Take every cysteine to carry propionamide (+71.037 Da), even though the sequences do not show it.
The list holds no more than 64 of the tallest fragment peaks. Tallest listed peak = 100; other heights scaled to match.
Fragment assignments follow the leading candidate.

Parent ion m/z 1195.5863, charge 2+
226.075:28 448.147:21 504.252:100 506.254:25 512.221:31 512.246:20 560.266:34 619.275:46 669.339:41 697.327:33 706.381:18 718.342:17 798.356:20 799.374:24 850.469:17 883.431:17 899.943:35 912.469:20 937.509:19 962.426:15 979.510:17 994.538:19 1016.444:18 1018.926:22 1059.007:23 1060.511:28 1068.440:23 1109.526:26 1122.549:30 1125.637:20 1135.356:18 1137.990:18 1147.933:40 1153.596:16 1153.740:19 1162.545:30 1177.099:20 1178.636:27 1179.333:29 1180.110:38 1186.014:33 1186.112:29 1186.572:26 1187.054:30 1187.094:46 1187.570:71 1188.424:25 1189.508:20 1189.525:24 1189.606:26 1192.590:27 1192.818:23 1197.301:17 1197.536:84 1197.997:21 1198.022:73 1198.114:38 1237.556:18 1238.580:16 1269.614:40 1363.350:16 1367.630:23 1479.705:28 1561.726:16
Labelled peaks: {"504.252": "y4", "619.275": "y5 +D", "718.342": "y6 +V", "1122.549": "y9 +YQI", "1237.556": "y10 +D", "1479.705": "y12 +LE", "1059.007": "y18++", "1109.526": "y19++ +T", "560.266": "b6", "697.327": "b7 +H", "1153.596": "b11", "1186.572": "prec-H2O++", "1187.054": "prec-NH3++"}
Best hit: TATQTGHTLLEDYQIVDNSQR - firm, 99%
Mods: none; Precursor mass error: +3.0 ppm; Bonds covered: 10 of 20; From protein: Spartin (SPART, Q8N0X7); Taxon: Homo sapiens; Neutral mass: 2389.158 Da; Stretches of unproven order: T1-A2, Q4-G6, T8-L9, L10-E11, Y13-I15, N18-R21

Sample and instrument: Sample organism: Homo sapiens. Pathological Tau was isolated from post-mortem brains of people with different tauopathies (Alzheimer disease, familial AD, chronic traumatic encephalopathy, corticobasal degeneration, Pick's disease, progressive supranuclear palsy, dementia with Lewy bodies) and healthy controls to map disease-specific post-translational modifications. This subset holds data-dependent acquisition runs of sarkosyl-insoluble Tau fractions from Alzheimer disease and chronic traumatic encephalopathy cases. Sample details: material: cerebral cortex; clinical group: chronic traumatic encephalopathy; extract: sarkosyl-insoluble fraction. The digesting enzyme was trypsin. The mass spectrometer used for acquisition was timsTOF Pro.